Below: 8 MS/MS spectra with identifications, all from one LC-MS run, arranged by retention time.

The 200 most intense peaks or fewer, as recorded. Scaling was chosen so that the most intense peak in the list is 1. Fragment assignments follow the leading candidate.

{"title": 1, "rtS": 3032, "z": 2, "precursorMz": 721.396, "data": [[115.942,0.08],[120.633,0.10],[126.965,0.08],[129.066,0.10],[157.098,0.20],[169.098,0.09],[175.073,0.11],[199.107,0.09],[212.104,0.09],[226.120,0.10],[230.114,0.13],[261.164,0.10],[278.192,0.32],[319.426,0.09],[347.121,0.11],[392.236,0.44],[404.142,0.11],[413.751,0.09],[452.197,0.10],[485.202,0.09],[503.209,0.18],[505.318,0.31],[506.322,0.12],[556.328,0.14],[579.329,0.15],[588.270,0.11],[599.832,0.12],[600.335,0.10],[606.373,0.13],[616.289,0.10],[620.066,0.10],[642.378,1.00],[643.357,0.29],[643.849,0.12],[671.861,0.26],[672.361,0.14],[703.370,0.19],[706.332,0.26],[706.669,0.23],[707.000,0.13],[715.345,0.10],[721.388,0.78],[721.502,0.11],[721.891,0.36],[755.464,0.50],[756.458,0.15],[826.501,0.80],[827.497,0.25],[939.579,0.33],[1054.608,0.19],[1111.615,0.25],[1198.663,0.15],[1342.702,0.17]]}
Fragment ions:
m/z 278.192: y2 +PR(+6)
m/z 392.236: y3 +N
m/z 505.318: y4 +I
m/z 642.378: y5 +H
m/z 755.464: y6 +L
m/z 826.501: y7 +A
m/z 413.751: y7(2+)
m/z 939.579: y8 +I
m/z 1054.608: y9 +D
m/z 1111.615: y10 +G
m/z 556.328: y10(2+)
m/z 1198.663: y11 +S
m/z 599.832: y11(2+)
m/z 643.357: y12(2+) +S
m/z 1342.702: y13 +G
m/z 671.861: y13(2+)
m/z 157.098: b2 +VG
m/z 503.209: b6
m/z 616.289: b7 +I
m/z 261.164: y2-NH3
m/z 226.120: b3-H2O
m/z 485.202: b6-H2O
m/z 175.073: int SS
m/z 212.104: int NP
m/z 347.121: int SSGD
m/z 506.322: y4 iso1
m/z 600.335: y11(2+) iso1
m/z 672.361: y13(2+) iso1
m/z 827.497: y7 iso1
Best candidate: VGSSGDIALHINPR(+6)
Confidence: secure
Elemental formula: C55[13C]6H102N20O20; Protein: Galectin-4 (LGALS4, P56470); Position in protein: 227-240; Residues whose order the peaks leave open: P13-R14

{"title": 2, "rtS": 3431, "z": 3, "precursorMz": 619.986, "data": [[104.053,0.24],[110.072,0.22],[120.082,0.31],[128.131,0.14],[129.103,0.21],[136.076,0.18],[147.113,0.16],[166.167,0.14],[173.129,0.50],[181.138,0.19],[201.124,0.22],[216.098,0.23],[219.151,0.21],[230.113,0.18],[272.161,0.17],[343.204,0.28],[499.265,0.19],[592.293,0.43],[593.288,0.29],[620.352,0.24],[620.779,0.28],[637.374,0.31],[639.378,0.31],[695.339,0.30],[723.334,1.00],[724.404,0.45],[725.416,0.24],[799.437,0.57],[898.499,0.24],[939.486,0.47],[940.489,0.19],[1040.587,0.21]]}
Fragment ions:
m/z 181.138: y1 +R(+6)
m/z 637.374: y5
m/z 724.404: y6 +S
m/z 939.486: y8 +SQ
m/z 592.293: b4
m/z 723.334: b5 +M
m/z 695.339: a5
m/z 104.053: imm. M
m/z 940.489: y8 iso1
Best candidate: R(+6)WENMPVSQSLQTNR(+6)
Confidence: probable
Elemental formula: C65[13C]12H124N26O25S; Protein: Vacuolar protein-sorting-associated protein 36 (VPS36, Q86VN1); Position in protein: 130-144; Residues whose order the peaks leave open: R1-N4, P6-V7, S8-Q9, L11-N14

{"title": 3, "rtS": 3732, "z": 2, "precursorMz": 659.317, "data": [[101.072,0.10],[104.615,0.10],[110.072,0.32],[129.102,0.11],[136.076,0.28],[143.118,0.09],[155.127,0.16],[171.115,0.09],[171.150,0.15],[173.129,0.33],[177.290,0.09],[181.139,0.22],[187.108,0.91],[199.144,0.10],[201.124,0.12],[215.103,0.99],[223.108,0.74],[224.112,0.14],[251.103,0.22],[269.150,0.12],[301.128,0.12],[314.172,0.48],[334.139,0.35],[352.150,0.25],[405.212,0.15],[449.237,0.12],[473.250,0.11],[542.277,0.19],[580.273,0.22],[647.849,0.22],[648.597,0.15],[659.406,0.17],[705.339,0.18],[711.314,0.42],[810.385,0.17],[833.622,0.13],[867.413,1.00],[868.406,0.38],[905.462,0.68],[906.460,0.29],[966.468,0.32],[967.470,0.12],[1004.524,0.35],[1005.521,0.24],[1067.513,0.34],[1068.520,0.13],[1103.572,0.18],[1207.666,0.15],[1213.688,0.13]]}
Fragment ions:
m/z 181.139: y1 +R(+6)
m/z 449.237: y3 +MH
m/z 580.273: y4 +M
m/z 711.314: y5 +M
m/z 810.385: y6 +V
m/z 867.413: y7 +G
m/z 966.468: y8 +V
m/z 1067.513: y9 +T
m/z 251.103: b2 +SY
m/z 352.150: b3 +T
m/z 334.139: b3-H2O
m/z 223.108: a2
m/z 173.129: int TV-CO
m/z 201.124: int TV
m/z 110.072: imm. H
m/z 136.076: imm. Y
m/z 224.112: a2 iso1
m/z 967.470: y8 iso1
m/z 1068.520: y9 iso1
Best candidate: SYTVGVMMMHR(+6)
Confidence: secure
Elemental formula: C49[13C]6H90N16O15S3; Protein: Serpin H1 (SERPINH1, P50454); Position in protein: 229-239; Residues whose order the peaks leave open: S1-Y2, M9-H10

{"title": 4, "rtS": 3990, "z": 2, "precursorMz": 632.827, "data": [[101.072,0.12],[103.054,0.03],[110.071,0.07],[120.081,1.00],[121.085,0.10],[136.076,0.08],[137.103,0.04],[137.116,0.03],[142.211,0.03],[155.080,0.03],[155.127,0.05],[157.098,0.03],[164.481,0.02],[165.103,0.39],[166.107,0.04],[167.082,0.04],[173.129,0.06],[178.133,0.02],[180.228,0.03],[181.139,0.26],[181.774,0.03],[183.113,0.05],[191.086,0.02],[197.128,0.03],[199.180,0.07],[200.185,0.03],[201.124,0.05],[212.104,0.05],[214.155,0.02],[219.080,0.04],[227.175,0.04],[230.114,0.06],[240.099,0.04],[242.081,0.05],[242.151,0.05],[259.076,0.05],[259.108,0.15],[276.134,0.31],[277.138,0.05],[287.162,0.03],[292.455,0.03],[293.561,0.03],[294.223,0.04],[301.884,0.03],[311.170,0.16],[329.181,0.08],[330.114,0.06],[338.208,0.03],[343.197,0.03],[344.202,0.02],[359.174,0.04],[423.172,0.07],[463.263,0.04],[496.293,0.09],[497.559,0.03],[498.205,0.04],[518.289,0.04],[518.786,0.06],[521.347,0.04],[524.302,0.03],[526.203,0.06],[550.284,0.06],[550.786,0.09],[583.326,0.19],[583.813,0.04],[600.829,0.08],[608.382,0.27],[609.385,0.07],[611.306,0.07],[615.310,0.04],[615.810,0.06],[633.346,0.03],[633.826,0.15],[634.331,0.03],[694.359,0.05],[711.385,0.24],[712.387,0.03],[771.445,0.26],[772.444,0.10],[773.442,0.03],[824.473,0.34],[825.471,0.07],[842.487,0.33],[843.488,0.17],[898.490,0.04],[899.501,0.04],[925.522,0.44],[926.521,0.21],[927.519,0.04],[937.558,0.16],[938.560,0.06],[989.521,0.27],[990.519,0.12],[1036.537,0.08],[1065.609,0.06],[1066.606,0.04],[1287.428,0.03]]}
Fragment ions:
m/z 181.139: y1 +R(+6)
m/z 294.223: y2 +L
m/z 521.347: y4 +NL
m/z 608.382: y5 +S
m/z 771.445: y6 +Y
m/z 842.487: y7 +A
m/z 989.521: y8 +M(ox)
m/z 276.134: b2 +FQ
m/z 423.172: b3 +M(ox)
m/z 824.473: y7-H2O
m/z 925.522: y8-CH4SO
m/z 550.284: y9-H2O(2+)
m/z 550.786: y9-NH3(2+)
m/z 259.108: b2-NH3
m/z 359.174: b3-CH4SO
m/z 600.829: p-CH4SO(2+)
m/z 191.086: int M(ox)A-CO
m/z 199.180: int LL-CO
m/z 219.080: int M(ox)A
m/z 227.175: int LL
m/z 101.072: imm. Q
m/z 120.081: imm. F
m/z 136.076: imm. Y
m/z 121.085: imm. F iso1
m/z 200.185: int LL-CO iso1
m/z 277.138: b2 iso1
m/z 609.385: y5 iso1
m/z 772.444: y6 iso1
m/z 773.442: y6 iso2
m/z 825.471: y7-H2O iso1
m/z 843.488: y7 iso1
m/z 926.521: y8-CH4SO iso1
m/z 927.519: y8-CH4SO iso2
m/z 990.519: y8 iso1
Best candidate: FQM(ox)AYSNLLR(+6)
Confidence: secure
Elemental formula: C50[13C]6H87N15O16S; Protein: Signal recognition particle 14 kDa protein (SRP14, P37108); Position in protein: 79-88; Residues whose order the peaks leave open: F1-Q2, N7-L8

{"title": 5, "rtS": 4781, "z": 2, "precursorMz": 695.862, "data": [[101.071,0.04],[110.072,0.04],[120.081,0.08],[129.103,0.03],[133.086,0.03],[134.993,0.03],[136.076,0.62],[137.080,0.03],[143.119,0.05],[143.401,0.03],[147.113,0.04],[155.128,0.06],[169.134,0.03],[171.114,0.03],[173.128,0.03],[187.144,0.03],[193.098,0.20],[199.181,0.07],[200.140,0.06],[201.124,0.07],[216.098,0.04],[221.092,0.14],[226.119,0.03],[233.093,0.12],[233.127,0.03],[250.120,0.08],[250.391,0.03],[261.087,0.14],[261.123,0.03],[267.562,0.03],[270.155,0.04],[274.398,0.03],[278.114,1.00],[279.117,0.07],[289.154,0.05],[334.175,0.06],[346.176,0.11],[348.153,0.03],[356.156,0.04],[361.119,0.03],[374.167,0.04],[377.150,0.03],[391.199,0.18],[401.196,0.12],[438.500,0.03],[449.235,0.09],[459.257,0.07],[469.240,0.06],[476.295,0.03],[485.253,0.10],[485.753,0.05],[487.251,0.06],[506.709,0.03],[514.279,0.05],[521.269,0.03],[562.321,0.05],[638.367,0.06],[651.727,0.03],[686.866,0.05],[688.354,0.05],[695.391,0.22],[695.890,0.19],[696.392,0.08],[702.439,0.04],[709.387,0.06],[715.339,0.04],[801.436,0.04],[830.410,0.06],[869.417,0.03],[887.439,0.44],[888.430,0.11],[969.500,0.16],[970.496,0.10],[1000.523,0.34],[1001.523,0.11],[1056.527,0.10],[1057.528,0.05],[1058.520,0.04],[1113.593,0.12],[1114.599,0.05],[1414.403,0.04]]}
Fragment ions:
m/z 155.128: y1 +K(+8)
m/z 270.155: y2 +D
m/z 401.196: y3 +M
m/z 514.279: y4 +I
m/z 830.410: y7 +TNT
m/z 887.439: y8 +G
m/z 1000.523: y9 +L
m/z 278.114: b2 +YN
m/z 391.199: b3 +I
m/z 261.087: b2-NH3
m/z 374.167: b3-NH3
m/z 487.251: b4-NH3
m/z 250.120: a2
m/z 143.119: int LG-CO
m/z 171.114: int LG
m/z 216.098: int TN
m/z 136.076: imm. Y
m/z 137.080: imm. Y iso1
m/z 279.117: b2 iso1
m/z 1001.523: y9 iso1
Best candidate: YNILGTNTIMDK(+8)
Confidence: secure
Elemental formula: C54[13C]6H99N13[15N]2O20S; Protein: Heterogeneous nuclear ribonucleoprotein U (HNRNPU, Q00839); Position in protein: 525-536; Residues whose order the peaks leave open: Y1-N2, T6-T8

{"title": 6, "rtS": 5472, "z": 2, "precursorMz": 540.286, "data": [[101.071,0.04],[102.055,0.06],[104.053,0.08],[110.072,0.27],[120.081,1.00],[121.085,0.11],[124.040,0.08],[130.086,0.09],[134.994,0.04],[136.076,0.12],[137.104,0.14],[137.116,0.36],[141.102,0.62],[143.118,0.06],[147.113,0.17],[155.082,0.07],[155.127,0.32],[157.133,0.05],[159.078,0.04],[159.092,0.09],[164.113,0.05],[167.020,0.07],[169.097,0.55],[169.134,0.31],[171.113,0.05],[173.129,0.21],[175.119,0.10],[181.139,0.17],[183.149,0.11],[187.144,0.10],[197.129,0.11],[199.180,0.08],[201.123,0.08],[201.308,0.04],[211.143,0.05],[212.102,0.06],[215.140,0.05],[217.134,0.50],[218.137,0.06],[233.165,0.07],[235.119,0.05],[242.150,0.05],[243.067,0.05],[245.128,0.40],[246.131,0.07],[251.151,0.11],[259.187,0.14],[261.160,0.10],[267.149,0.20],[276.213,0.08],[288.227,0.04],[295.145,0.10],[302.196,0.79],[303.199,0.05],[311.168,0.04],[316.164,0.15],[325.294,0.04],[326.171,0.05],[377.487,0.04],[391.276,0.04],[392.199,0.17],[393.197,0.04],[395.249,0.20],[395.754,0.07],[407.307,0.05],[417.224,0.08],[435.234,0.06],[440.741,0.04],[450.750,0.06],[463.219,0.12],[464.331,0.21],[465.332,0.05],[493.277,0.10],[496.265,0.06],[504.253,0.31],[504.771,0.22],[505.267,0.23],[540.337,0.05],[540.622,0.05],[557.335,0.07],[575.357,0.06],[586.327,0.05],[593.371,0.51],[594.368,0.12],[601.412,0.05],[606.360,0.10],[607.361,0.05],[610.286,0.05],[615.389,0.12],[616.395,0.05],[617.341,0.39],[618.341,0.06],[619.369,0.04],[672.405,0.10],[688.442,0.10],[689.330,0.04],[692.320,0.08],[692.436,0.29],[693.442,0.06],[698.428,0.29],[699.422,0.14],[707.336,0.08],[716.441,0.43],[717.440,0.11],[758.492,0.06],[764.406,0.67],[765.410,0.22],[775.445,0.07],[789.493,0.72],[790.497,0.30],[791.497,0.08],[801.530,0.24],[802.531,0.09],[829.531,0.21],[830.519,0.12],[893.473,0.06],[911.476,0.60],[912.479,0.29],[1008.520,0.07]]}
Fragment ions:
m/z 155.127: y1 +K(+8)
m/z 302.196: y2 +F
m/z 417.224: y3 +D
m/z 504.253: y4 +S
m/z 617.341: y5 +L
m/z 764.406: y6 +F
m/z 911.476: y7 +F
m/z 1008.520: y8 +P
m/z 504.771: y8(2+)
m/z 169.097: b2 +AP
m/z 316.164: b3 +F
m/z 137.116: y1-H2O
m/z 893.473: y7-H2O
m/z 141.102: a2
m/z 392.199: int PFF
m/z 463.219: int FLSD
m/z 707.336: int PFFLSD
m/z 120.081: imm. F
m/z 121.085: imm. F iso1
m/z 303.199: y2 iso1
m/z 618.341: y5 iso1
m/z 765.410: y6 iso1
m/z 912.479: y7 iso1
Best candidate: APFFLSDFK(+8)
Confidence: secure
Elemental formula: C48[13C]6H74N8[15N]2O13; Protein: Sodium bicarbonate cotransporter 3 (SLC4A7, Q9Y6M7); Position in protein: 593-601; Residues whose order the peaks leave open: none

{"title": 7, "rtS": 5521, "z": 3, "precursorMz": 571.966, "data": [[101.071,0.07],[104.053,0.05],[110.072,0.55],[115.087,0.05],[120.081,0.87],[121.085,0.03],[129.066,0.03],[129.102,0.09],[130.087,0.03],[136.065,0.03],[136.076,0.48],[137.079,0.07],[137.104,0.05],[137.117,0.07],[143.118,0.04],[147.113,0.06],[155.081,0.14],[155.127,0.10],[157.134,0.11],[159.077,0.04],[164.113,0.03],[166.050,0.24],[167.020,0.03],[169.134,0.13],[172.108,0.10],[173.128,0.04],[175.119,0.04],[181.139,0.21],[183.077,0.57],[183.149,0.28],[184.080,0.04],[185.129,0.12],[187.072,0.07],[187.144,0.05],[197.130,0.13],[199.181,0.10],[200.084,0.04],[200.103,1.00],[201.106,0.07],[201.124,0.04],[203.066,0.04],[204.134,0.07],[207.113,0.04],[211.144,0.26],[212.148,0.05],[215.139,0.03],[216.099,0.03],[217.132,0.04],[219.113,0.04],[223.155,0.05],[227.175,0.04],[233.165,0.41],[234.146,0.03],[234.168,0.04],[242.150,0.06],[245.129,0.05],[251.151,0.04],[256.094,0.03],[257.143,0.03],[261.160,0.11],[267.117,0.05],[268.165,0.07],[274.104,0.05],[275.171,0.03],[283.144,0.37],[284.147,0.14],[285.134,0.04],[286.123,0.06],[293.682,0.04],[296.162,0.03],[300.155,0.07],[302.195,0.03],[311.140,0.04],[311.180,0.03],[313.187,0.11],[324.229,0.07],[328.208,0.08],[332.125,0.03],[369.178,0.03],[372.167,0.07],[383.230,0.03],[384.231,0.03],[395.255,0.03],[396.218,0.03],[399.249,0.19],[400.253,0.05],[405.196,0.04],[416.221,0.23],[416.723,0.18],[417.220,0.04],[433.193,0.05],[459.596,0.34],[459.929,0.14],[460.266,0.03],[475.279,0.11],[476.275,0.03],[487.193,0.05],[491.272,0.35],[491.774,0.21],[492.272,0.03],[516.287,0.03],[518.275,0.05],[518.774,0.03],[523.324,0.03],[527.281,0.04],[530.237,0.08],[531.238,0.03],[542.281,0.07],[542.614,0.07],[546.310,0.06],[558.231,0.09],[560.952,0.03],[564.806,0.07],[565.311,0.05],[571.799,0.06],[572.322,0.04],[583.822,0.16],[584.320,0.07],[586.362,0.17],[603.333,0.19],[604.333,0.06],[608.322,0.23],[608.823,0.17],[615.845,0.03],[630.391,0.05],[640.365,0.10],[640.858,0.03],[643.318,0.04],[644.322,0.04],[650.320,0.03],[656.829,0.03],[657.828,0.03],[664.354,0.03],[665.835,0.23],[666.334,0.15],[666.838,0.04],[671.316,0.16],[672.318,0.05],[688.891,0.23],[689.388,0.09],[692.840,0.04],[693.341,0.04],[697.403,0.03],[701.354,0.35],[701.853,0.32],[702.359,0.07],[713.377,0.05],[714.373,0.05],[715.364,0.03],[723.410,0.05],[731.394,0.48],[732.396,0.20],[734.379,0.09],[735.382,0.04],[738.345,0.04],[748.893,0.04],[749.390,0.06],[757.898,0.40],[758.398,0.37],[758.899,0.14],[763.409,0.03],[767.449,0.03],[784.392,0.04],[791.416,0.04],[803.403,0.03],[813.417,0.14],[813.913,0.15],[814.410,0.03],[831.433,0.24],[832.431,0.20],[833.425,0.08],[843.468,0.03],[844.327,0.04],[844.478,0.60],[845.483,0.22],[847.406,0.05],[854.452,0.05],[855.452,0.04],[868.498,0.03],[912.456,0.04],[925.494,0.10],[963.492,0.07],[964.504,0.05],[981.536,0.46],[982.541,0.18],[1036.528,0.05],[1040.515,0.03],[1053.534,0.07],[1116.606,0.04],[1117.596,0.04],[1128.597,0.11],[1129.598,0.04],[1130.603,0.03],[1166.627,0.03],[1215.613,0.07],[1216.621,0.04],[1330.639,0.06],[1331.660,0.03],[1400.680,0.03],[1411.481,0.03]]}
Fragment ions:
m/z 181.139: y1 +R(+6)
m/z 328.208: y2 +F
m/z 475.279: y3 +F
m/z 603.333: y4 +Q
m/z 731.394: y5 +Q
m/z 844.478: y6 +L
m/z 981.536: y7 +H
m/z 491.272: y7(2+)
m/z 1128.597: y8 +F
m/z 564.806: y8(2+)
m/z 608.322: y9(2+) +S
m/z 665.835: y10(2+) +D
m/z 701.354: y11(2+) +A
m/z 757.898: y12(2+) +L
m/z 200.103: b2 +AQ
m/z 313.187: b3 +L
m/z 164.113: y1-NH3
m/z 311.180: y2-NH3
m/z 714.373: y5-NH3
m/z 656.829: y10-H2O(2+)
m/z 692.840: y11-NH3(2+)
m/z 748.893: y12-H2O(2+)
m/z 749.390: y12-NH3(2+)
m/z 813.417: y13-NH3(2+)
m/z 183.077: b2-NH3
m/z 296.162: b3-NH3
m/z 172.108: a2
m/z 157.134: int LA-CO
m/z 159.077: int AD-CO
m/z 185.129: int LA
m/z 187.072: int AD
m/z 203.066: int DS
m/z 223.155: int HL-CO
m/z 242.150: int QL
m/z 251.151: int HL
m/z 256.094: int ADS-H2O
m/z 274.104: int ADS
m/z 285.134: int FH
m/z 300.155: int LAD
m/z 372.167: int SFH
m/z 487.193: int DSFH
m/z 101.071: imm. Q
m/z 110.072: imm. H
m/z 120.081: imm. F
m/z 121.085: imm. F iso1
m/z 184.080: b2-NH3 iso1
m/z 201.106: b2 iso1
m/z 491.774: y7(2+) iso1
m/z 492.272: y7(2+) iso2
m/z 565.311: y8(2+) iso1
m/z 604.333: y4 iso1
m/z 608.823: y9(2+) iso1
m/z 666.334: y10(2+) iso1
m/z 666.838: y10(2+) iso2
m/z 693.341: y11-NH3(2+) iso1
m/z 701.853: y11(2+) iso1
m/z 702.359: y11(2+) iso2
m/z 732.396: y5 iso1
m/z 758.398: y12(2+) iso1
m/z 758.899: y12(2+) iso2
m/z 813.913: y13-NH3(2+) iso1
m/z 814.410: y13-NH3(2+) iso2
m/z 845.483: y6 iso1
m/z 982.541: y7 iso1
m/z 1129.598: y8 iso1
m/z 1130.603: y8 iso2
Best candidate: AQLADSFHLQQFFR(+6)
Confidence: secure
Elemental formula: C73[13C]6H114N22O21; Protein: Spectrin alpha chain, non-erythrocytic 1 (SPTAN1, Q13813); Position in protein: 567-580; Residues whose order the peaks leave open: A1-Q2

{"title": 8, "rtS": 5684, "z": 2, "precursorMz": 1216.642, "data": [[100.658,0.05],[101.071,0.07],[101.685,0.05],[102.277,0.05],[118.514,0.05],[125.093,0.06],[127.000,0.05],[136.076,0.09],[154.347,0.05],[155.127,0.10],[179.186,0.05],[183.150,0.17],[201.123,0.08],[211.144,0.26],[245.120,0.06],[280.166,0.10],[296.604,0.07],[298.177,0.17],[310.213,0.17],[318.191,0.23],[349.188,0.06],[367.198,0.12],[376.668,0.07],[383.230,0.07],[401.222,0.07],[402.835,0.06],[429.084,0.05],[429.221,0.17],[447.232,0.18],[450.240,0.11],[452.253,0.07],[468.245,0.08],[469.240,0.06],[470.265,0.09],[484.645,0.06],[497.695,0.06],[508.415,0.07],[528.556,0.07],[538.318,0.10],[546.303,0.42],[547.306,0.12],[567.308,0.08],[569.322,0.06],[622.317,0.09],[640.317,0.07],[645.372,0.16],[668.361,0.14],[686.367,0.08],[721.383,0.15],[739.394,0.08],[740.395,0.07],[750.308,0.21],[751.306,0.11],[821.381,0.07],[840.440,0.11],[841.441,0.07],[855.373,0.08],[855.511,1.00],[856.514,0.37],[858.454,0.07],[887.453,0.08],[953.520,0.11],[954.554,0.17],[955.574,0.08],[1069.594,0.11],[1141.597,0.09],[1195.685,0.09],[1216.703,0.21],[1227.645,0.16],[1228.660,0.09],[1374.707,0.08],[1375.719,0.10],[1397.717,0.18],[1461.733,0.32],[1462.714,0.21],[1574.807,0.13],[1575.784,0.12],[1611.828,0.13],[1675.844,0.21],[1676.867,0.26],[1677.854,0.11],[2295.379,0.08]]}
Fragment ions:
m/z 155.127: y1 +K(+8)
m/z 318.191: y2 +Y
m/z 447.232: y3 +E
m/z 546.303: y4 +V
m/z 645.372: y5 +V
m/z 855.511: y7 +PL
m/z 1069.594: y9 +DV
m/z 1374.707: y12 +M(ox)SA
m/z 1461.733: y13 +S
m/z 1574.807: y14 +L
m/z 1675.844: y15 +T
m/z 383.230: b4
m/z 470.265: b5 +S
m/z 858.454: b9
m/z 429.221: y3-H2O
m/z 452.253: b5-H2O
m/z 739.394: b8-H2O
m/z 840.440: b9-H2O
m/z 953.520: b10-H2O
m/z 183.150: int PL-CO
m/z 201.123: int LS
m/z 211.144: int PL
m/z 280.166: int PLS-H2O
m/z 298.177: int PLS
m/z 310.213: int VPL
m/z 136.076: imm. Y
m/z 547.306: y4 iso1
m/z 740.395: b8-H2O iso1
m/z 841.441: b9-H2O iso1
m/z 856.514: y7 iso1
m/z 1375.719: y12 iso1
Best candidate: ATPLSSTVTLSM(ox)SADVPLVVEYK(+8)
Confidence: secure
Elemental formula: C101[13C]6H178N22[15N]2O37S; Protein: Proliferating cell nuclear antigen (PCNA, P12004); Position in protein: 218-240; Residues whose order the peaks leave open: A1-L4, S6-V8, M12-A14, D15-V16, P17-L18

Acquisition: Sample: Homo sapiens. Gastric cancer cell lysates mixed with a heavy SILAC-labelled reference proteome, digested, peptides fractionated, and fractions analysed by LC-MS/MS on a Q Exactive. Recorded for this sample: strain: SNU-1; material: cells; health: stomach cancer; fraction: fraction 7. Enzyme: trypsin. Acquisition: HCD on Q Exactive.